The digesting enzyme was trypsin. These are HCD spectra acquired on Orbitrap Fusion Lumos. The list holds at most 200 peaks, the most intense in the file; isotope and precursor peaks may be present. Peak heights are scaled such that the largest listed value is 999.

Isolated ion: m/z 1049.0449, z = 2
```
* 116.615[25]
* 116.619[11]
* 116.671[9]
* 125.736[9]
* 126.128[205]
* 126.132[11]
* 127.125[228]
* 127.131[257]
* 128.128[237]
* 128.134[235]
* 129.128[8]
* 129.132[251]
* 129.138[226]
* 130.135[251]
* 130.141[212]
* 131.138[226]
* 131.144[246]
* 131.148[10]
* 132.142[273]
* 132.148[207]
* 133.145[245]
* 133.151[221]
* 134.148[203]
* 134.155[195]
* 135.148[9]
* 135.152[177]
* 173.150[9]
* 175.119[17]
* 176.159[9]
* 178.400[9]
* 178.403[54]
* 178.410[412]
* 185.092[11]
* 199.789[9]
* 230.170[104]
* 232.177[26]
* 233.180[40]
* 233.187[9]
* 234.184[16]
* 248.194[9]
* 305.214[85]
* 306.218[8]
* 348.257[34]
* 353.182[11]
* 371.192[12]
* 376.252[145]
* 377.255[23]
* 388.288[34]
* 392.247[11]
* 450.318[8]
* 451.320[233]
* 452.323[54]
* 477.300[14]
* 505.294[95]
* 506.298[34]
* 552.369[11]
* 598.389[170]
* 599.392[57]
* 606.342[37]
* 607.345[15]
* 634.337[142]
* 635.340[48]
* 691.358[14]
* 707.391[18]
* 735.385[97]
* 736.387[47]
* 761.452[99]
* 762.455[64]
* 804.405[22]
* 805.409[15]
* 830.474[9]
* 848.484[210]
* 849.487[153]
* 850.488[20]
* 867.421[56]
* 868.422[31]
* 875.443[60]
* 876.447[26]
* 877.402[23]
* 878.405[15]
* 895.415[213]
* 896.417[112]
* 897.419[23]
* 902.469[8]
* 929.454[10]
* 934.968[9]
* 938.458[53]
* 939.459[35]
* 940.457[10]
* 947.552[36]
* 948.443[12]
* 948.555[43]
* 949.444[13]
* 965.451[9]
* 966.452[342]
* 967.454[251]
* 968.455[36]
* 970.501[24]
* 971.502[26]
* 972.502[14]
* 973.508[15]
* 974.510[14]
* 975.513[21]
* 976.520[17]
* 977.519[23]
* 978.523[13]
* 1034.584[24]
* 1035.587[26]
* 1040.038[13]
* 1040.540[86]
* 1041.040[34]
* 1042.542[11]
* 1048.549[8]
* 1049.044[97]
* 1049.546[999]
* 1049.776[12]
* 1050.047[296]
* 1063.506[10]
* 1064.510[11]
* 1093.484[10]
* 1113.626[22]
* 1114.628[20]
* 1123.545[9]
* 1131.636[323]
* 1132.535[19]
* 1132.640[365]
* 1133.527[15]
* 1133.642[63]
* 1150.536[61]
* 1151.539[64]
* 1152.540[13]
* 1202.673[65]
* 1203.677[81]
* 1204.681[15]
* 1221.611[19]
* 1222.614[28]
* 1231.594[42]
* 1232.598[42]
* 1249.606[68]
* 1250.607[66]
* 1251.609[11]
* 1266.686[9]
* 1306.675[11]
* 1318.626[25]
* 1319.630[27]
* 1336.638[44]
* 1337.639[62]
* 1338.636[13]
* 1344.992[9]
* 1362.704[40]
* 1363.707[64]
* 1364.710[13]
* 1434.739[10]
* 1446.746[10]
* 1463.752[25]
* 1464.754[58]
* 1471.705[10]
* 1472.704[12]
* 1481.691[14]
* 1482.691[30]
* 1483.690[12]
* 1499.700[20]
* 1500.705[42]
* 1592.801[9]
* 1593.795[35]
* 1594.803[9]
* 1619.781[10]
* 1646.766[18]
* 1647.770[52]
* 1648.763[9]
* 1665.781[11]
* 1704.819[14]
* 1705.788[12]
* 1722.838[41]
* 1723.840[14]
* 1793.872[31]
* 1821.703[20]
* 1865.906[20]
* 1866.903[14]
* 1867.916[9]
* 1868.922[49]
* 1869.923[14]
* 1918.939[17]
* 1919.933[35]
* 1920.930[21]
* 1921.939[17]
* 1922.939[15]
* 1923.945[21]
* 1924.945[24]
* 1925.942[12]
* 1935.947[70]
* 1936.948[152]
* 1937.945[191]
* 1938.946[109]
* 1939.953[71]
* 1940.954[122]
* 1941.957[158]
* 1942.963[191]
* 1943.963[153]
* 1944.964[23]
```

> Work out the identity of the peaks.
- 451.320: y1
- 598.389: y2
- 761.452: y3
- 848.484: y4
- 947.552: y5
- 1034.584: y6
- 1131.636: y7
- 1202.673: y8
- 1362.704: y9
- 1463.752: y10
- 1592.801: y11
- 376.252: b1
- 505.294: b2
- 634.337: b3
- 735.385: b4
- 895.415: b5
- 966.452: b6
- 1063.506: b7
- 1150.536: b8
- 1249.606: b9
- 1336.638: b10
- 1499.700: b11
- 1646.766: b12
- 830.474: y4-H2O
- 1113.626: y7-H2O
- 1704.819: y12-NH3
- 877.402: b5-H2O
- 948.443: b6-H2O
- 1132.535: b8-H2O
- 1231.594: b9-H2O
- 1318.626: b10-H2O
- 1481.691: b11-H2O
- 348.257: a1
- 477.300: a2
- 606.342: a3
- 707.391: a4
- 867.421: a5
- 938.458: a6
- 1221.611: a9
- 1471.705: a11
- 1040.038: p-H2O++
- 1040.540: p-NH3++
- 1049.044: p++
- 185.092: int PS
- 371.192: int PSVS
- 305.214: cleaved tag
- 126.128: tag reporter
- 126.132: tag reporter
- 127.125: tag reporter
- 127.131: tag reporter
- 128.128: tag reporter
- 128.134: tag reporter
- 129.128: tag reporter
- 129.132: tag reporter
- 129.138: tag reporter
- 130.135: tag reporter
- 130.141: tag reporter
- 131.138: tag reporter
- 131.144: tag reporter
- 131.148: tag reporter
- 132.142: tag reporter
- 132.148: tag reporter
- 133.145: tag reporter
- 133.151: tag reporter
- 134.148: tag reporter
- 134.155: tag reporter
- 135.148: tag reporter
- 135.152: tag reporter
- 306.218: cleaved tag 13C
- 377.255: b1 13C
- 452.323: y1 13C
- 506.298: b2 13C
- 599.392: y2 13C
- 607.345: a3 13C
- 635.340: b3 13C
- 736.387: b4 13C
- 762.455: y3 13C
- 849.487: y4 13C
- 850.488: y4 13C2
- 868.422: a5 13C
- 878.405: b5-H2O 13C
- 896.417: b5 13C
- 897.419: b5 13C2
- 939.459: a6 13C
- 940.457: a6 13C2
- 948.555: y5 13C
- 949.444: b6-H2O 13C
- 967.454: b6 13C
- 968.455: b6 13C2
- 1035.587: y6 13C
- 1041.040: p-NH3++ 13C
- 1064.510: b7 13C
- 1114.628: y7-H2O 13C
- 1132.640: y7 13C
- 1133.642: y7 13C2
- 1151.539: b8 13C
- 1152.540: b8 13C2
- 1203.677: y8 13C
- 1204.681: y8 13C2
- 1222.614: a9 13C
- 1232.598: b9-H2O 13C
- 1250.607: b9 13C
- 1251.609: b9 13C2
- 1319.630: b10-H2O 13C
- 1337.639: b10 13C
- 1338.636: b10 13C2
- 1363.707: y9 13C
- 1364.710: y9 13C2
- 1472.704: a11 13C

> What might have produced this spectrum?
[+304.2071]-AEETC[+57.0215]APSVSYFK[+304.2071]
Est. probability: 99%

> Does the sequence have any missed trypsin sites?
None.

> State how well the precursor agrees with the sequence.
The deviation from the calculated m/z of 1049.0445 is +0.3 ppm.

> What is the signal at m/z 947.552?
The peak at m/z 947.552 is assigned to y5, which represents the last 5 residues (VSYFK), charge 1+.